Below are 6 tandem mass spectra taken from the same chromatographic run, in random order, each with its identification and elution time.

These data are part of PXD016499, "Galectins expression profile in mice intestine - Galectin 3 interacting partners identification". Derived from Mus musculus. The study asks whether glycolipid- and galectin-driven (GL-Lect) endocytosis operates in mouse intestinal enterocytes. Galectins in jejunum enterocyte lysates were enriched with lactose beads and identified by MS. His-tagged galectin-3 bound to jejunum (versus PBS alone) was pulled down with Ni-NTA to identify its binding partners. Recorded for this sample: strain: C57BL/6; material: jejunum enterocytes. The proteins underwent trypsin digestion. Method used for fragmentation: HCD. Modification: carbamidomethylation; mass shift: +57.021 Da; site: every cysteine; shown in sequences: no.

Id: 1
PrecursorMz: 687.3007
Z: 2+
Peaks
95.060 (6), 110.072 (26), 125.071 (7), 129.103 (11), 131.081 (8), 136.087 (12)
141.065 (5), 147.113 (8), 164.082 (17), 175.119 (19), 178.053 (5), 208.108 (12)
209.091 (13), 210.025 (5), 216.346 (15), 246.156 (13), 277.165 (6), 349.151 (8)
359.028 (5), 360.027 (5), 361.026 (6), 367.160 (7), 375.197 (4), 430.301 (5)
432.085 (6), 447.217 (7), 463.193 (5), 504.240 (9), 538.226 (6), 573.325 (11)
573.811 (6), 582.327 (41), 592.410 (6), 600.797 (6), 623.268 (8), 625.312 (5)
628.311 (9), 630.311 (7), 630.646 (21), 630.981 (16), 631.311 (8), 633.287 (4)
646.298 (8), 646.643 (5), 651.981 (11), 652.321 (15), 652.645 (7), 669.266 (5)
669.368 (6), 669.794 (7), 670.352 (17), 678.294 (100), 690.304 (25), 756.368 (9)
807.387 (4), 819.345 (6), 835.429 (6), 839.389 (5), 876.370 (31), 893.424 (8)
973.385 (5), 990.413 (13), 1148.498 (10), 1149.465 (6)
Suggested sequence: QPGTNGEGEEEAR
Confidence in the match: high
Fragment ions: y1 = 175.119 | b2-H2O = 208.108 | b2-NH3 = 209.091 | y2 = 246.156 | b4-NH3 = 367.160 | y3 = 375.197 | y4 = 504.240 | b6-NH3 = 538.226 | y12^2 = 623.268 | y5 = 633.287 | p-H2O^2 = 678.294 | y6 = 690.304 | y7 = 819.345 | y8 = 876.370 | y9-NH3 = 973.385 | y9 = 990.413
Elution time: 18.9 minutes

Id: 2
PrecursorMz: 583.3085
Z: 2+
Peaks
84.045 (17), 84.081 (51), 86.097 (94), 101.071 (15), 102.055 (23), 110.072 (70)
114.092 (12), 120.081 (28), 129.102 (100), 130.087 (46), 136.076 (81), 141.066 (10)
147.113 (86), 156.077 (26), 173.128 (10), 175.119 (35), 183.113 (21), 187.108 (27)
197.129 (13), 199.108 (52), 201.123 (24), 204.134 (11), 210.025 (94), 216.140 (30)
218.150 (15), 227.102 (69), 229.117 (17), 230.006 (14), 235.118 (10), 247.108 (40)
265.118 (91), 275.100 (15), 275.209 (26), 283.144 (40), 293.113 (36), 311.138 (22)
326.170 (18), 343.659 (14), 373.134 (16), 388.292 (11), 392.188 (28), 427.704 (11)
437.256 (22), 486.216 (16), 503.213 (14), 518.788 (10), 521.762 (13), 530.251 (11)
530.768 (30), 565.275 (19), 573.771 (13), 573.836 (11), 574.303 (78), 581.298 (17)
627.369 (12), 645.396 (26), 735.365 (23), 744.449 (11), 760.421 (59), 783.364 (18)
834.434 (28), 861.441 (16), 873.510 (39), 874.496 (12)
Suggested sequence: EYLDEQIKK
Confidence in the match: high
Fragment ions: imm(E-H2O) = 84.045 | imm(K-NH3) = 84.081 | imm(L/I) = 86.097 | imm(Q) = 101.071 | a1 = 102.055 | y1-H2O = 129.102 | y1-NH3 = 130.087 | imm(Y) = 136.076 | y1 = 147.113 | a2 = 265.118 | b2-H2O = 275.100 | y2 = 275.209 | b2 = 293.113 | int(DEQ) = 373.134 | y3 = 388.292 | y7^2 = 437.256 | int(LDEQ) = 486.216 | b4-H2O = 503.213 | y8^2 = 518.788 | p-H2O^2 = 574.303 | y5 = 645.396 | y6 = 760.421 | y7 = 873.510
Elution time: 33.5 minutes

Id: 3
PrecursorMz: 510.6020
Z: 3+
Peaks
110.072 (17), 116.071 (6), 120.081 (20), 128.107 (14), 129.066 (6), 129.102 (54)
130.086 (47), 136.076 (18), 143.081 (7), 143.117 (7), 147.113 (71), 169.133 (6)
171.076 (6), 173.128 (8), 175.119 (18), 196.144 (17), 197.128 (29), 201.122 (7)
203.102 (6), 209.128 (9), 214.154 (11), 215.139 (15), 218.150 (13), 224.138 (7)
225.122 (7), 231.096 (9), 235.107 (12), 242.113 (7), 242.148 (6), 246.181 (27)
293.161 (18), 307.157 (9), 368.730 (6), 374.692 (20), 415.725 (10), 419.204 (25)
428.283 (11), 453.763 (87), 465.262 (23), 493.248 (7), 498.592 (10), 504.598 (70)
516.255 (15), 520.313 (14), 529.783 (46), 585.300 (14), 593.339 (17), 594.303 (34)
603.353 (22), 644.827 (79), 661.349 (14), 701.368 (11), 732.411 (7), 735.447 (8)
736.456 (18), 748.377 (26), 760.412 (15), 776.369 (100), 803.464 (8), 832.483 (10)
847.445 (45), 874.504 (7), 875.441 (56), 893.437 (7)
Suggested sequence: QLTEEVEQLRER
Confidence in the match: high
Fragment ions: y1 = 175.119 | a2 = 214.154 | b2-H2O = 224.138 | b2-NH3 = 225.122 | b2 = 242.148 | y6^2 = 415.725 | y7^2 = 465.262 | p-H2O^3 = 504.598 | y8^2 = 529.783 | y9-H2O^2 = 585.300 | y9^2 = 594.303 | y10^2 = 644.827 | y11^2 = 701.368
Elution time: 48.1 minutes

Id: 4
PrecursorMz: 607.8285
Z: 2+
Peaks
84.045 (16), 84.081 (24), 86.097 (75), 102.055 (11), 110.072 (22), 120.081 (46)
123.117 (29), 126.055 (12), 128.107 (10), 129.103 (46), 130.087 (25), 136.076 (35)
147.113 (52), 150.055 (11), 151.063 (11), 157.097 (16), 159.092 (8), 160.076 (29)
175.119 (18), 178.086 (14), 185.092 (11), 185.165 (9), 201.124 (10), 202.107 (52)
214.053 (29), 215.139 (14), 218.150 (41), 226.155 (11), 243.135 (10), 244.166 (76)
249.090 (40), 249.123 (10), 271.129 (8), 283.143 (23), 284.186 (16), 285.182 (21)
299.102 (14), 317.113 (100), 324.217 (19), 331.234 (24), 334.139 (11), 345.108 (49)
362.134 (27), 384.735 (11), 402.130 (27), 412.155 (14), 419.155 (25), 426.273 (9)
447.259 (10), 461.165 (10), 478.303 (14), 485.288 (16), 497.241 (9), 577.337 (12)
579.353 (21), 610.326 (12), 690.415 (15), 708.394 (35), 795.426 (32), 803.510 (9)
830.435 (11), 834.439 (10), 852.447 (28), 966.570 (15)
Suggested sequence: TM(+15.99)YLLGYIPK
Confidence in the match: high
Fragment ions: imm(K-NH3) = 84.081 | imm(L/I) = 86.097 | y1-H2O = 129.103 | y1-NH3 = 130.087 | imm(Y) = 136.076 | y1 = 147.113 | b2-CH4SO = 185.092 | y2-H2O = 226.155 | y2 = 244.166 | b2 = 249.090 | b3 = 412.155 | int(YLLG) = 447.259 | y5 = 577.337 | y6 = 690.415 | y7 = 803.510 | y8 = 966.570
Elution time: 78.5 minutes

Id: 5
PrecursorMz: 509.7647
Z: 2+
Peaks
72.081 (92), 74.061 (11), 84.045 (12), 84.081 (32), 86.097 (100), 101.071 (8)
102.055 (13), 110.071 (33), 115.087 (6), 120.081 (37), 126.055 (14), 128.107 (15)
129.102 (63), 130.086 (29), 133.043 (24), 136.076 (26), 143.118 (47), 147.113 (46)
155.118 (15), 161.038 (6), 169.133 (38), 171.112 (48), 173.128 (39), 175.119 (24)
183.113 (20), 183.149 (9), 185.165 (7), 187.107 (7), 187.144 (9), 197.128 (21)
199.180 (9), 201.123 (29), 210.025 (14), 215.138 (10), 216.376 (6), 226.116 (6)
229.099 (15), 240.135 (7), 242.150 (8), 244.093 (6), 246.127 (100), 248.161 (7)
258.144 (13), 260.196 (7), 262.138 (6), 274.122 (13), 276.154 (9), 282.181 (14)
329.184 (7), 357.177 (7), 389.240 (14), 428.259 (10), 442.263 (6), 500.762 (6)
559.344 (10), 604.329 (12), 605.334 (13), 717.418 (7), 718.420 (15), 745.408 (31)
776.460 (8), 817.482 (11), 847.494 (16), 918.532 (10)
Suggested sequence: CLGEGILEK
Confidence in the match: high
Fragment ions: imm(E-H2O) = 84.045 | imm(K-NH3) = 84.081 | imm(L/I) = 86.097 | imm(E) = 102.055 | y1-H2O = 129.102 | y1-NH3 = 130.086 | a1 = 133.043 | y1 = 147.113 | int(GEG) = 244.093 | a2 = 246.127 | y2-H2O = 258.144 | b2 = 274.122 | y2 = 276.154 | int(LGEG) = 357.177 | y3 = 389.240 | p-H2O^2 = 500.762 | y5 = 559.344 | y7 = 745.408
Elution time: 54.0 minutes

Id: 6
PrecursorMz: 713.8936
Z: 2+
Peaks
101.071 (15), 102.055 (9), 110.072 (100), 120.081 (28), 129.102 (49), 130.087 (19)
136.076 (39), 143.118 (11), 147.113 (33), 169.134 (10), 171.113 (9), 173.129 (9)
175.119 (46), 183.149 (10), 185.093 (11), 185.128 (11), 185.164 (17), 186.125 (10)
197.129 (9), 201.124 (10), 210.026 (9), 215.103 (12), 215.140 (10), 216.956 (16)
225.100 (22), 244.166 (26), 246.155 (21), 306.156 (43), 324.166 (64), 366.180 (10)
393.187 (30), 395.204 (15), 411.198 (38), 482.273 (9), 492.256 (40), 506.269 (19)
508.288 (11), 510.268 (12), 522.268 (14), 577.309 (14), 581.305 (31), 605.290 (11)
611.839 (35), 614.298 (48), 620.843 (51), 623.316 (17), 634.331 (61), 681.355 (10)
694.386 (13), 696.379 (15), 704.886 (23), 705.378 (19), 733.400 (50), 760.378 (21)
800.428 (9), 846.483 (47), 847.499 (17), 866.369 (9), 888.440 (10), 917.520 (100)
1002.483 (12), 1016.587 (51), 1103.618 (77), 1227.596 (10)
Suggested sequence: SVHSVAIVGAPFSR
Confidence in the match: high
Fragment ions: imm(H) = 110.072 | imm(F) = 120.081 | int(VA-CO) = 143.118 | int(VA) = 171.113 | y1 = 175.119 | int(AI) = 185.128 | int(HS) = 225.100 | b3-H2O = 306.156 | b3 = 324.166 | b4-H2O = 393.187 | int(HSVA) = 395.204 | b4 = 411.198 | a5 = 482.273 | b5-H2O = 492.256 | y4 = 506.269 | b5 = 510.268 | y5 = 577.309 | b6 = 581.305 | y12-H2O^2 = 611.839 | y12^2 = 620.843 | y6 = 634.331 | b7 = 694.386 | p-H2O^2 = 704.886 | p-NH3^2 = 705.378 | y7 = 733.400 | y8 = 846.483 | y9 = 917.520 | y10 = 1016.587 | y11 = 1103.618
Elution time: 56.6 minutes